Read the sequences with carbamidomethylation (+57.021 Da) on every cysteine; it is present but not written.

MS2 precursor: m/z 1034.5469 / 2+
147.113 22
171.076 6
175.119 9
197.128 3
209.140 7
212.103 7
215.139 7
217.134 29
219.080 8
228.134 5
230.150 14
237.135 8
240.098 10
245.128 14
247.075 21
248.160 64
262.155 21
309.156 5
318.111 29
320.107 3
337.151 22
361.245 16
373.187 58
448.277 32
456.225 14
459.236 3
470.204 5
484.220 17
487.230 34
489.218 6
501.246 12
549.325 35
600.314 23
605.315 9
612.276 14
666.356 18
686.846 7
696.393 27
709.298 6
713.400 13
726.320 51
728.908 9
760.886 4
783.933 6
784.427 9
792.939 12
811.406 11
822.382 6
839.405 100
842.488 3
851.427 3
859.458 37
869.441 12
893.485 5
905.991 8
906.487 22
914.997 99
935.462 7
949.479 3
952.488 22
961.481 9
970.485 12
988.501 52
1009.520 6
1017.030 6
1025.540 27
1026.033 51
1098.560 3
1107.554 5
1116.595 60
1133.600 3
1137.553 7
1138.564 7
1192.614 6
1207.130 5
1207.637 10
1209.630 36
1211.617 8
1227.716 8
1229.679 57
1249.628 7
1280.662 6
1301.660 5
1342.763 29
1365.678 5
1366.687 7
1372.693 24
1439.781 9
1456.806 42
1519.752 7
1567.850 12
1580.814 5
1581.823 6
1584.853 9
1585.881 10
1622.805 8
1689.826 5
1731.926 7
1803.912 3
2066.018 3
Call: [-17.0265]-QQPFQNLLKEYFTSLTK (0.99)
Calculated monoisotopic mass: 2067.0677 Da
Precursor mass error: +5.6 ppm
Explained intensity: 81%
Protein match: Regulator of nonsense transcripts 2 (UPF2, Q9HAU5)
Location: 349-365
Organism: Homo sapiens
Observed mass: 2067.079 Da
Labelled peaks: 147.11 y1 | 248.16 y2 | 361.25 y3 | 448.28 y4 | 549.33 y5 | 696.39 y6 | 859.46 y7 | 988.50 y8 | 1116.60 y9 | 1229.68 y10 | 1342.76 y11 | 1456.81 y12 | 728.91 y12²⁺ | 1584.85 y13 | 792.94 y13²⁺ | 1731.93 y14 | 915.00 y15²⁺ | 240.10 b2 | 337.15 b3 | 484.22 b4 | 612.28 b5 | 726.32 b6 | 839.41 b7 | 952.49 b8 | 1209.63 b10 | 605.32 b10²⁺ | 1372.69 b11 | 686.85 b11²⁺ | 1519.75 b12 | 961.48 b16²⁺ | 230.15 y2-H2O | 970.49 y8-H2O | 1439.78 y12-NH3 | 1567.85 y13-NH3 | 783.93 y13-H2O²⁺ | 784.43 y13-NH3²⁺ | 905.99 y15-H2O²⁺ | 906.49 y15-NH3²⁺ | 709.30 b6-NH3 | 822.38 b7-NH3 | 935.46 b8-NH3 | 1689.83 b14-H2O | 1803.91 b15-NH3 | 212.10 a2 | 309.16 a3 | 456.23 a4 | 811.41 a7 | 1025.54 parent-H2O²⁺ | 1026.03 parent-NH3²⁺ | 197.13 int LT-H2O | 215.14 int LT | 217.13 int PF-CO | 228.13 int NL | 245.13 int PF | 373.19 int QPF | 487.23 int PFQN | 501.25 int QPFQ | 600.31 int PFQNL | 713.40 int PFQNLL

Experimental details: The sample analysed here came from Homo sapiens. The sample: strain: HEK293T; material: cells; treatment: control immunoprecipitation. Digestion was done with trypsin. These are HCD spectra.